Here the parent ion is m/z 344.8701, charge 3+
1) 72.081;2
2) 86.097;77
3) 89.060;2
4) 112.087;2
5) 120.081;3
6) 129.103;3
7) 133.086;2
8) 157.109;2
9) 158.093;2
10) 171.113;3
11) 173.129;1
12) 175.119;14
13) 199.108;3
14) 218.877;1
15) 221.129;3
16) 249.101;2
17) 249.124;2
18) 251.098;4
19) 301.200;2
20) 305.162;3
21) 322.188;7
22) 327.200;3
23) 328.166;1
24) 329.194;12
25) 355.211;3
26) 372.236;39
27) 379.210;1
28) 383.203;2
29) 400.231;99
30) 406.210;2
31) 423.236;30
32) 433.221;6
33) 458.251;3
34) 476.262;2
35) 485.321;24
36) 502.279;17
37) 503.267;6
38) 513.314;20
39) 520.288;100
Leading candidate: RTAALPTFR [99%]
Mods: none
Precursor mass error: +0.8 ppm
Backbone bonds with an ion: 6 of 8
Observed mass: 1031.588 Da
Order taken from the database: R1-A3
Assigned peaks: {"175.119": "y1", "322.188": "y2", "423.236": "y3", "520.288": "y4", "329.194": "b3", "400.231": "b4", "513.314": "b5", "157.109": "y1-18", "158.093": "y1-17", "305.162": "y2-17", "406.210": "y3-17", "502.279": "y4-18", "503.267": "y4-17", "383.203": "b4-17", "301.200": "a3", "372.236": "a4", "485.321": "a5", "171.113": "internal PT-28", "199.108": "internal PT", "221.129": "internal TF-28", "249.124": "internal TF", "86.097": "immonium L/I", "112.087": "immonium R-17", "120.081": "immonium F"}

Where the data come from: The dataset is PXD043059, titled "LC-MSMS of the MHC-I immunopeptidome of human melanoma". The sample analysed here came from Homo sapiens. The sample: extract: MHC class I immunoprecipitated peptides. No protease digestion was performed before the peptides were measured. Instrument for these spectra: orbitrap.